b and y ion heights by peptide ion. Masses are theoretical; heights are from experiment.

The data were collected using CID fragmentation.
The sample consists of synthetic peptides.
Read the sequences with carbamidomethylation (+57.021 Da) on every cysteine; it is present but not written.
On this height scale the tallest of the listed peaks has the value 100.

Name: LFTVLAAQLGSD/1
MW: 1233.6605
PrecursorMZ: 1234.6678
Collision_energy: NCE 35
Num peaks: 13
391.182 2 y4
574.360 4 b5
590.278 7 y6
645.397 5 b6
661.315 5 y7
716.434 28 b7
774.399 8 y8
844.493 40 b8
873.468 2 y9
957.577 100 b9
974.515 4 y10
1014.598 42 b10
1101.630 53 b11

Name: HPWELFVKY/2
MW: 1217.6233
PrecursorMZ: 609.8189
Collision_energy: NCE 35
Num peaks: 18
182.081 3 y1
235.119 35 b2
310.176 17 y2
399.723 2 y6(2+)
405.700 2 b6(2+)
409.245 4 y3
519.282 10 b8(2+)
541.289 100 y8(2+)
550.241 2 b4
556.313 3 y4
663.325 3 b5
669.397 4 y5
798.440 5 y6
810.393 17 b6
909.462 73 b7
984.519 40 y7
1037.557 5 b8
1081.572 20 y8

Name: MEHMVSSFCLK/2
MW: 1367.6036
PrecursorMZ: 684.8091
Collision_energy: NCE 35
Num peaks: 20
260.197 3 y2
261.090 3 b2
398.149 21 b3
401.665 1 b7(2+)
420.228 3 y3
529.190 15 b4
554.768 100 y9(2+)
567.296 7 y4
611.756 3 b10(2+)
619.289 5 y10(2+)
628.258 27 b5
654.328 18 y5
715.290 4 b6
741.360 43 y6
840.428 52 y7
949.391 3 b8
971.469 31 y8
1108.528 6 y9
1109.421 4 b9
1222.505 4 b10

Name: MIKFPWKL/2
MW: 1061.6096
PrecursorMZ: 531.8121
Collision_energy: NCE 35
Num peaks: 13
245.132 20 b2
260.197 10 y2
373.227 12 b3
402.217 7 b6(2+)
409.750 39 y6(2+)
466.265 100 b7(2+)
520.295 22 b4
543.329 22 y4
617.348 5 b5
690.397 37 y5
803.427 41 b6
818.492 63 y6
931.576 20 y7

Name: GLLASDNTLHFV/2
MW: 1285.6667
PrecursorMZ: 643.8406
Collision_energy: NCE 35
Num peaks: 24
265.155 12 y2
284.197 21 b3
355.234 23 b4
365.698 4 y6(2+)
402.214 43 y3
423.211 7 y7(2+)
442.266 14 b5
502.246 7 y9(2+)
511.767 46 b10(2+)
515.298 20 y4
557.293 29 b6
558.788 91 y10(2+)
585.301 75 b11(2+)
615.330 75 y11(2+)
616.345 93 y5
671.336 4 b7
730.388 12 y6
772.384 12 b8
845.415 32 y7
885.468 27 b9
932.447 100 y8
1003.484 71 y9
1022.527 16 b10
1116.568 11 y10

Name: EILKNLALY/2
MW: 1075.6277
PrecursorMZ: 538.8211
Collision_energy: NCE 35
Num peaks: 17
182.081 98 y1
242.660 2 b4(2+)
243.134 11 b2
295.165 77 y2
356.218 6 b3
366.202 17 y3
391.742 11 b7(2+)
417.758 11 y7(2+)
448.284 58 b8(2+)
479.286 3 y4
484.313 3 b4
593.329 9 y5
711.440 11 b6
721.424 22 y6
782.477 55 b7
834.508 29 y7
895.561 100 b8

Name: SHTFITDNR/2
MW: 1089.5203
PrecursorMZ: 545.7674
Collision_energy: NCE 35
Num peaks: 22
175.119 15 y1
225.098 59 b2
253.122 3 y4(2+)
289.162 72 y2
309.664 3 y5(2+)
326.146 21 b3
344.177 1 b6(2+)
383.198 6 y6(2+)
401.690 12 b7(2+)
404.189 7 y3
433.722 3 y7(2+)
458.712 6 b8(2+)
473.214 16 b4
502.251 16 y8(2+)
505.237 31 y4
586.298 18 b5
618.321 28 y5
687.346 4 b6
765.389 76 y6
802.373 46 b7
866.437 100 y7
916.416 6 b8

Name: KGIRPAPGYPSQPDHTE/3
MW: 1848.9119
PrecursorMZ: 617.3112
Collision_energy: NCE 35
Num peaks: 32
249.108 5 y2
299.627 2 y5(2+)
360.729 2 b7(2+)
386.167 12 y3
389.240 3 b8(2+)
407.172 2 y7(2+)
455.309 100 b4
470.772 72 b9(2+)
501.194 2 y4
519.298 22 b10(2+)
537.230 6 y9(2+)
552.362 3 b5
562.814 26 b11(2+)
565.741 2 y10(2+)
598.247 49 y5
623.399 5 b6
626.844 18 b12(2+)
675.370 2 b13(2+)
698.312 3 y13(2+)
720.452 2 b7
726.305 4 y6
732.883 16 b14(2+)
777.473 13 b8
801.413 28 b15(2+)
813.337 18 y7
832.905 5 y15(2+)
851.937 18 b16(2+)
861.416 78 y16(2+)
910.390 65 y8
940.536 76 b9
1073.453 1 y9
1124.621 2 b11

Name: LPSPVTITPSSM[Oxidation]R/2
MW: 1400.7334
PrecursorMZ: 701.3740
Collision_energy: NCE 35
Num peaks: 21
211.144 4 b2
298.176 24 b3
322.154 1 y2
395.229 2 b4
409.186 1 y3
454.729 2 y8(2+)
494.297 18 b5
496.218 6 y4
552.790 64 y10(2+)
593.271 95 y5
595.345 21 b6
596.306 30 y11(2+)
644.832 56 y12(2+)
694.319 100 y6
708.429 4 b7
807.403 43 y7
809.477 15 b8
908.451 96 y8
1007.519 11 y9
1104.572 62 y10
1191.604 35 y11

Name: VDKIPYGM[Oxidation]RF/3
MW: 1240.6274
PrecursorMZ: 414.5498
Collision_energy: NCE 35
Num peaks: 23
166.086 3 y1
215.103 6 b2
235.115 1 y3(2+)
263.626 8 y4(2+)
277.171 1 b5(2+)
322.187 3 y2
343.198 3 b3
345.157 26 y5(2+)
358.703 8 b6(2+)
387.213 3 b7(2+)
393.684 26 y6(2+)
450.226 6 y7(2+)
456.282 5 b4
460.731 1 b8(2+)
469.223 4 y3
514.273 54 y8(2+)
526.244 28 y4
538.781 6 b9(2+)
553.334 5 b5
571.787 100 y9(2+)
689.308 4 y5
716.398 1 b6
786.360 12 y6

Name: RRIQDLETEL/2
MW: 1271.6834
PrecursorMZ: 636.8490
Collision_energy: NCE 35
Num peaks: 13
313.210 2 b2
335.193 72 b5(2+)
362.192 7 y3
391.735 11 b6(2+)
426.294 4 b3
456.257 63 b7(2+)
491.235 2 y4
506.780 12 b8(2+)
554.352 7 b4
558.798 2 y9(2+)
571.302 100 b9(2+)
604.319 11 y5
669.379 37 b5

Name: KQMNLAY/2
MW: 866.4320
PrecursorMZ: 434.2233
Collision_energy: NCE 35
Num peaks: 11
182.081 48 y1
253.118 9 y2
308.168 1 b5(2+)
343.686 19 b6(2+)
366.202 2 y3
388.201 3 b3
480.245 2 y4
502.244 2 b4
611.286 2 y5
615.328 13 b5
686.365 100 b6